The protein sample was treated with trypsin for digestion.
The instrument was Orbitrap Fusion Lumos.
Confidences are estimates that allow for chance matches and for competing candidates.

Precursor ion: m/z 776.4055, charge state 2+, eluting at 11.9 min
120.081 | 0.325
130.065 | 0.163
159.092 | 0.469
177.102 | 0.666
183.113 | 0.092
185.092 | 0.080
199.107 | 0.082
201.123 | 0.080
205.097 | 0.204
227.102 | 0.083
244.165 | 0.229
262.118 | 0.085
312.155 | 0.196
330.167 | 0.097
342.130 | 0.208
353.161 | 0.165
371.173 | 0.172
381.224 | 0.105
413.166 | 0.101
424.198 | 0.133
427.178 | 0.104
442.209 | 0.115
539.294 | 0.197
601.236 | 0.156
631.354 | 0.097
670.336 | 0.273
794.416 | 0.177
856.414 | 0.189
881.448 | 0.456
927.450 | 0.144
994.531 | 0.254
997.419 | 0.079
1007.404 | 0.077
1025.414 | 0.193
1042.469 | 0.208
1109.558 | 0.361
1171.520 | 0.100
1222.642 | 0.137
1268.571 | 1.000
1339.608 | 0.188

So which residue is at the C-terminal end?
The residue is arginine (R).

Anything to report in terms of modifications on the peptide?
Modifications to report: none.

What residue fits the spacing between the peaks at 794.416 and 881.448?
Between the peaks lies a gap of 87.032, matching serine (S), for which the residue mass is 87.032.

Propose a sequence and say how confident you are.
{"LSELDLSYNQLTR": "high, 99%"}

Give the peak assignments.
631.354 → y5
794.416 → y6
881.448 → y7
994.531 → y8
1109.558 → y9
1222.642 → y10
201.123 → b2
330.167 → b3
183.113 → b2-H2O
312.155 → b3-H2O

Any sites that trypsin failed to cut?
None were missed.

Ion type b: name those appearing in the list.
b2 and b3.